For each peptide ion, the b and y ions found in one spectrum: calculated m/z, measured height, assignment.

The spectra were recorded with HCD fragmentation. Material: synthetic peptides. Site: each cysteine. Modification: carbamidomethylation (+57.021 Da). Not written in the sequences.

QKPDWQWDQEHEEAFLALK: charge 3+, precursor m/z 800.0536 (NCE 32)
147.113 51 y1
260.197 50 y2
331.234 42 y3
444.318 21 y4
529.287 21 y9 2+
591.386 6 y5
657.838 4 y11 2+
662.424 15 y6
715.352 29 y12 2+
791.466 19 y7
808.391 26 y13 2+
872.420 15 y14 2+
920.509 28 y8
965.460 33 y15 2+
1022.974 12 y16 2+
1057.568 26 y9
1071.500 100 y17 2+
1186.610 12 y10
1314.669 6 y11
1429.696 12 y12
1615.775 10 y13

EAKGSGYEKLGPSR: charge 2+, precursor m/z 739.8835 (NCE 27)
175.119 7 y1
201.087 9 b2
359.204 7 y3
386.203 14 b4
416.225 40 y4
473.235 9 b5
529.309 28 y5
575.796 19 y11 2+
639.844 100 y12 2+
657.404 28 y6
675.362 53 y13 2+
786.447 14 y7
822.363 17 b8
1006.532 29 y9
1063.542 15 b10
1093.564 20 y10
1120.563 8 b11
1150.585 98 y11

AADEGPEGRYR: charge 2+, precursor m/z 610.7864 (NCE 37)
143.081 20 b2
175.119 18 y1
258.108 27 b3
338.182 9 y2
387.151 2 b4
389.204 14 y6 2+
417.714 79 y7 2+
444.173 2 b5
482.236 100 y8 2+
539.749 16 y9 2+
551.305 13 y4
575.268 9 y10 2+
680.347 1 y5
777.400 6 y6
834.422 10 y7
883.390 5 b9
963.464 3 y8
1046.454 2 b10
1078.491 2 y9

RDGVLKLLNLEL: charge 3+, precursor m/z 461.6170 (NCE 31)
132.102 100 y1
261.145 4 y2
272.135 3 b2
329.157 10 b3
391.748 22 b7 2+
428.225 28 b4
448.290 23 b8 2+
505.311 30 b9 2+
541.309 75 b5
561.853 35 b10 2+
626.375 13 b11 2+
669.404 24 b6
782.488 15 b7
895.572 9 b8
1009.615 4 b9